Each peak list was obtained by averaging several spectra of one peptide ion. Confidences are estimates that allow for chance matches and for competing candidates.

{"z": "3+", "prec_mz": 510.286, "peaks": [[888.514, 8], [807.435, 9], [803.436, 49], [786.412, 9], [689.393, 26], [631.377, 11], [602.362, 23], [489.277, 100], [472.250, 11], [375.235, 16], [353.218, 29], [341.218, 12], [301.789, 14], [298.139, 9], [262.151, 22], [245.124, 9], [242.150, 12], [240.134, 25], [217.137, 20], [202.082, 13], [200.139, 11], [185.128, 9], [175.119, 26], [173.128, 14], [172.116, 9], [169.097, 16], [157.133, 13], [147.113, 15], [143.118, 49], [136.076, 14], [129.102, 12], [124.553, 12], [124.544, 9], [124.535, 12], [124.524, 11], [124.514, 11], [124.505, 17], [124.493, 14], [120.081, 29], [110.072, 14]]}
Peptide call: VALGLNSANSINISR [99%]
PTMs: none
Formula: C64H113N21O22
Theoretical neutral mass: 1527.8369 Da
Intensity explained: 54%
Bonds covered: 8 of 14
Order not shown by the fragments: V1-G4, L5-A8
Annotation: 143.118 [a(2)], 157.133 [int. AL-CO], 175.119 [y(1)], 185.128 [int. AL], 202.082 [int. NS], 242.150 [int. ALG], 245.124 [y(2)-NH3], 262.151 [y(2)], 341.218 [b(4)], 375.235 [y(3)], 472.250 [y(4)-NH3], 489.277 [y(4)], 602.362 [y(5)], 689.393 [y(6)], 786.412 [y(7)-NH3], 803.436 [y(7)]

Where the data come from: The sample originates from Escherichia coli. How were the ions fragmented? By HCD.